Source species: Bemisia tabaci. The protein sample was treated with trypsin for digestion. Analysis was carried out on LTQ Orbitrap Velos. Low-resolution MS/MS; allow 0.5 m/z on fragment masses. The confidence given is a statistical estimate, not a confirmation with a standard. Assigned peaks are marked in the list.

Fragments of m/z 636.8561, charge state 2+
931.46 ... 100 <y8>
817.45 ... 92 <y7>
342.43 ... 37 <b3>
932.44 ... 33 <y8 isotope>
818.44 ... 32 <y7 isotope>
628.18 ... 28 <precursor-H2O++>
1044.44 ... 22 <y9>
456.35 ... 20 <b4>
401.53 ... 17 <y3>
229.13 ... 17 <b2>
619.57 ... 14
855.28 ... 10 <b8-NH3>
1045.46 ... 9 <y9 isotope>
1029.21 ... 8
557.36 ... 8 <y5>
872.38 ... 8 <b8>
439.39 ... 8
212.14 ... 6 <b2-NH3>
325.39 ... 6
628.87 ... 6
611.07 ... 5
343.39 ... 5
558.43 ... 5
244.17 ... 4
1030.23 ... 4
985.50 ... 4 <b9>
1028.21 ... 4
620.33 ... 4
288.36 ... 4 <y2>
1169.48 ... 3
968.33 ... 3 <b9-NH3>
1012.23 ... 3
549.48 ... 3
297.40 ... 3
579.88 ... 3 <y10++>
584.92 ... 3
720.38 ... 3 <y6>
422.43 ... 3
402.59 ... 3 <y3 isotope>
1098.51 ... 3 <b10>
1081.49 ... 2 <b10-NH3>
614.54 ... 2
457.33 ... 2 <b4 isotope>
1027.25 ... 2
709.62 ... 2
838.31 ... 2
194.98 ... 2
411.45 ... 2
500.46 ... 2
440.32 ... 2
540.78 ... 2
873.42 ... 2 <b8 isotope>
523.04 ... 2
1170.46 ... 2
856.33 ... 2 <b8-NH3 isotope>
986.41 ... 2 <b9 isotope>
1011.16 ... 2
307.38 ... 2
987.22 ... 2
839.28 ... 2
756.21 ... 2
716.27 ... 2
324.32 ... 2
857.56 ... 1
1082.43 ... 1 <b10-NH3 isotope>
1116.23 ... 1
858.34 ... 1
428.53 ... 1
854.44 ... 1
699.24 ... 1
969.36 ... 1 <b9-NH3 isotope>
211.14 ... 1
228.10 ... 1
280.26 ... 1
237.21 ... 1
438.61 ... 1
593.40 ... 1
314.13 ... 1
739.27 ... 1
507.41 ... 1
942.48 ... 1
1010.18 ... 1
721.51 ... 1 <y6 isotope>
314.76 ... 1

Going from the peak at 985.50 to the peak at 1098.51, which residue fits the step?
Observed difference: 113.01. Matching residue: leucine or isoleucine (L/I). Residue mass: 113.08.

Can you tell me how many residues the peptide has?
A total of 11 residues.

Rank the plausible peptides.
{"NNINPYGVILR": "99%"}

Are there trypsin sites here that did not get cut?
Zero missed sites.

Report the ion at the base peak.
The ion observed at m/z 931.46 is y8. It represents the last 8 residues (NPYGVILR), charge 1+.

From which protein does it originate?
Uncharacterized protein (BEMITA_LOCUS9994, A0A9P0CFD4), residues 235 to 245 (not unique: other genes encoding it, 3).